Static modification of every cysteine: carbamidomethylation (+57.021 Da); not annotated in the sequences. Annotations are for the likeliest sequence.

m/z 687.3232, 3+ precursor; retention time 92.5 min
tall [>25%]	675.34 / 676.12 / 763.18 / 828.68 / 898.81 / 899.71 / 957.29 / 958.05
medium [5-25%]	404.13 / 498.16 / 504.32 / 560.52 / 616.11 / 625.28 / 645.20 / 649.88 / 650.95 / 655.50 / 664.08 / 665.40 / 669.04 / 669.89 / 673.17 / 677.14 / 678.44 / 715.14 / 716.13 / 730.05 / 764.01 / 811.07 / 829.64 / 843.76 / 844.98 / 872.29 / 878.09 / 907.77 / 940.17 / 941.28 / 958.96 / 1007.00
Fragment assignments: y4 = 404.13, b9++ = 504.32, b10++ = 560.52, b11-H2O++ = 616.11, b11++ = 625.28, b6 = 649.88, y6-H2O = 664.08, b13++ = 763.18, y7 = 811.07, b14++ = 828.68, b15++ = 872.29, b16-H2O++ = 898.81, b16++ = 907.77, y8 = 940.17, y8 13C = 941.28, b17++ = 957.29, b9 = 1007.00
Sequence: ATGQEYDELLEEFMSAVK
Est. probability: 0.90
Modified residues: none
Elemental formula: C90H138N20O33S
Precursor mass error: +1.1 ppm
Precursor neutral mass: 2058.948 Da
Residues the ladder does not order: A1-Y6, D7-L9, E12-F13

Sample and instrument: The protease used was trypsin. Precursor fragmentation: CID. Fragment tolerance: 0.5 m/z.